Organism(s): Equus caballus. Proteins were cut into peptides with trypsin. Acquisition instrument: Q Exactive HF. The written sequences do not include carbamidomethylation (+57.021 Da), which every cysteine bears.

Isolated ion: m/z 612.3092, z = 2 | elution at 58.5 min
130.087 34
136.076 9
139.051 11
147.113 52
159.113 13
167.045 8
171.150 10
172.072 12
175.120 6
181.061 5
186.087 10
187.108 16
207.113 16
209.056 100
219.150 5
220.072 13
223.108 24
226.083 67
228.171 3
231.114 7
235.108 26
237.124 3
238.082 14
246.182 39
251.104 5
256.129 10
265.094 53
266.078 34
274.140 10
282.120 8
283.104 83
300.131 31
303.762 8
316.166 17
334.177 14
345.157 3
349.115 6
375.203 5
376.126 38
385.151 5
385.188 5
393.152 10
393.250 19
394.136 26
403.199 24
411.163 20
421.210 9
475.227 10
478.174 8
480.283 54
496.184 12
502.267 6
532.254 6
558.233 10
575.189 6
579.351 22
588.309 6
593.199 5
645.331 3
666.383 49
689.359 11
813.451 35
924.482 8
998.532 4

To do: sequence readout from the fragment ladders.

A precursor at m/z 612.3092 with charge 2+ means a neutral mass of 1222.604 Da.

For the y series, read from the C-terminus and start from water plus a proton (19.018):
y1 147.113: +128.095 = K
y2 246.182: +99.069 = V
y3 393.250: +147.068 = F
y4 480.283: +87.033 = S
y5 579.351: +99.068 = V
y6 666.383: +87.032 = S
y7 813.451: +147.068 = F
y9 998.532: +185.081 = possibly A + N, or G + Q
Step from the last y ion to MH+: 225.08 = an open gap

The b ladder begins at 1.007 (a proton) and is read from the N-terminus:
b? 226.083: +225.076 = an open gap
b? 283.104: +57.021 = G
b? 411.163: +128.059 = Q
b? 558.233: +147.070 = F

What the steps support is [gap 225.076]GQFSVSFVK; they leave the rest open.

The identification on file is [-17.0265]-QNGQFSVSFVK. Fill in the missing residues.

[-17.0265]-QN weighs 225.075, for the gap of 225.076.
The peptide's calculated mass is 1222.598 Da.

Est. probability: 99%
Fragment annotation:
mz,ion
130.087,y1-NH3
147.113,y1
159.113,internal-SV-CO
172.072,internal-NG
186.087,internal-GQ
187.108,internal-SV
207.113,internal-FS-CO
209.056,b2-NH3
226.083,b2
228.171,y2-H2O
235.108,internal-FS
246.182,y2
256.129,internal-SVS-H2O
265.094,b3-H2O
266.078,b3-NH3
274.140,internal-SVS
283.104,b3
300.131,internal-NGQ
316.166,internal-FSV-H2O
334.177,internal-FSV
393.152,b4-H2O
393.250,y3
394.136,b4-NH3
411.163,b4
421.210,internal-FSVS
480.283,y4
558.233,b5
579.351,y5
666.383,y6
813.451,y7
924.482,y8-NH3
998.532,y9